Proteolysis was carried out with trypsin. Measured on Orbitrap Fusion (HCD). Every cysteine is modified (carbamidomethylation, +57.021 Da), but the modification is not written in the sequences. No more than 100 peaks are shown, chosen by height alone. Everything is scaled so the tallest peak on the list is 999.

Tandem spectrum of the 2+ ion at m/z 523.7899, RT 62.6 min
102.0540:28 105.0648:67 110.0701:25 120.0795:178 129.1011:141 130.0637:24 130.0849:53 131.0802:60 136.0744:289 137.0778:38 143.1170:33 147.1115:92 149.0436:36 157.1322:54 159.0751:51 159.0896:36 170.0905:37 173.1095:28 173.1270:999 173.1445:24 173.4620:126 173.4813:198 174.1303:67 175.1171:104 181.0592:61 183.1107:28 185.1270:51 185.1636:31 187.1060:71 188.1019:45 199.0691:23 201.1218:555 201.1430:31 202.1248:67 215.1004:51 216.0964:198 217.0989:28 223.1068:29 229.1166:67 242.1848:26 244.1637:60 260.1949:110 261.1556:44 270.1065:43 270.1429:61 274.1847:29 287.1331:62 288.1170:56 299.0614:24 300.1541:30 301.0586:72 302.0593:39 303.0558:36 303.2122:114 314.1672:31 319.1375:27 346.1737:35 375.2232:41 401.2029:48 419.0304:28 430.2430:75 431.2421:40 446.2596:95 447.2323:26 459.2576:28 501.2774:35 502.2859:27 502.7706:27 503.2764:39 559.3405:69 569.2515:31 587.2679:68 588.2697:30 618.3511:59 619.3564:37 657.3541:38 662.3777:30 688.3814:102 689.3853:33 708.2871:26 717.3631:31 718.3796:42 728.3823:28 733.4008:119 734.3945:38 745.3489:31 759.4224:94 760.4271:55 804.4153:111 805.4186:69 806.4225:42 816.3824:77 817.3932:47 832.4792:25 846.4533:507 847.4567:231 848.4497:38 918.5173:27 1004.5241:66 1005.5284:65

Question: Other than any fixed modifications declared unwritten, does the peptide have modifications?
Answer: The answer is no.

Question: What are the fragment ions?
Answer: y1 +K = 147.1115, y2 +L = 260.1949, y3 +D = 375.2232, y4 +A = 446.2596, y5 +L = 559.3405, y6 +E = 688.3814, y7 +A = 759.4224, y8 +S = 846.4533, b2 +SL = 201.1218, y1-H2O = 129.1011, y1-NH3 = 130.0849, y2-H2O = 242.1848, b2-H2O = 183.1107, b3-H2O = 270.1429, a2 = 173.1270, internal SAE-H2O = 270.1065, internal SAE = 288.1170, internal LAD = 300.1541, internal AEL = 314.1672, internal LSAE = 401.2029, immonium E = 102.0540, b2 iso1 = 202.1248, y6 iso1 = 689.3853, y7 iso1 = 760.4271, y8 iso1 = 847.4567

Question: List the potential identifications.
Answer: SLSAELADLK
Confidence: 0.99
Probably co-isolated: SQALYSLADSLDKR (3+, m/z 522.94): y1 = 175.1171, b2 = 216.0964, b3 = 287.1331, y2 = 303.2122, y5 = 618.3511, y7 = 804.4153, y9 = 1004.5241